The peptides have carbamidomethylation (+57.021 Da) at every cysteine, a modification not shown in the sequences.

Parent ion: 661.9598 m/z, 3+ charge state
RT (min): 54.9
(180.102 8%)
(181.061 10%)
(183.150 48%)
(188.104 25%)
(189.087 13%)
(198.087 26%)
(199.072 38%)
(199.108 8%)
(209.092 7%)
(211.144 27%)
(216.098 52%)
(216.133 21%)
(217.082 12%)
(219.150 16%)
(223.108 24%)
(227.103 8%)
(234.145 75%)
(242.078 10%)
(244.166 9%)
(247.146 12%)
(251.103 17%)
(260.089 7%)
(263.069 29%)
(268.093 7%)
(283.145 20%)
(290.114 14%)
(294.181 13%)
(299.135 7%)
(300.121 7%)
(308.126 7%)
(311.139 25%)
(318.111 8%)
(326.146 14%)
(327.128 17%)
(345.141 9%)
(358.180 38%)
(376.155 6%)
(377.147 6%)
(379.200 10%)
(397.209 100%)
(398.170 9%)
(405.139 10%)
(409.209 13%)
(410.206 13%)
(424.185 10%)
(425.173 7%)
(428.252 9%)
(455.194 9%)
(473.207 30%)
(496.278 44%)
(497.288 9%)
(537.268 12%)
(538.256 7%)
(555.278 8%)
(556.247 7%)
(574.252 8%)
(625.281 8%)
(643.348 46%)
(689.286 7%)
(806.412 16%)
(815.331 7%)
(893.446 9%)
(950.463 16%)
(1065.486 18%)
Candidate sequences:
- N[Deamidated]TQPIM[Oxidation]DTDGSYFVYSK picked at isotope +1 - 0.55
- NTQ[Deamidated]PIM[Oxidation]DTDGSYFVYSK picked at isotope +1 - 0.35
- something unlisted - 0.10
Observed mass: 1982.858 Da (M+1 peak)
Assignments under the best match: 234.145 (y(2)), 397.209 (y(3)), 199.108 (y(3)++), 496.278 (y(4)), 643.348 (y(5)), 806.412 (y(6)), 893.446 (y(7)), 950.463 (y(8)), 1065.486 (y(9)), 217.082 (b(2)), 345.141 (b(3)), 555.278 (b(5)), 216.133 (y(2)-H2O), 379.200 (y(3)-H2O), 199.072 (b(2)-H2O), 327.128 (b(3)-H2O), 424.185 (b(4)-H2O), 537.268 (b(5)-H2O), 538.256 (b(5)-NH3), 189.087 (a(2)), 183.150 (int PI-CO), 211.144 (int PI), 219.150 (int FV-CO), 223.108 (int SY-CO), 242.078 (int DGS-H2O), 247.146 (int FV), 251.103 (int SY), 260.089 (int DGS), 263.069 (int M[Oxidation]D), 283.145 (int YF-CO), 290.114 (int GSY-H2O), 308.126 (int GSY), 311.139 (int YF), 358.180 (int PIM[Oxidation]), 376.155 (int IM[Oxidation]D), 398.170 (int SYF), 410.206 (int YFV), 455.194 (int GSYF), 473.207 (int PIM[Oxidation]D), 574.252 (int PIM[Oxidation]DT), 689.286 (int PIM[Oxidation]DTD)

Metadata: The protein sample was treated with trypsin for digestion. Fragment spectra were generated by HCD and measured on Q Exactive.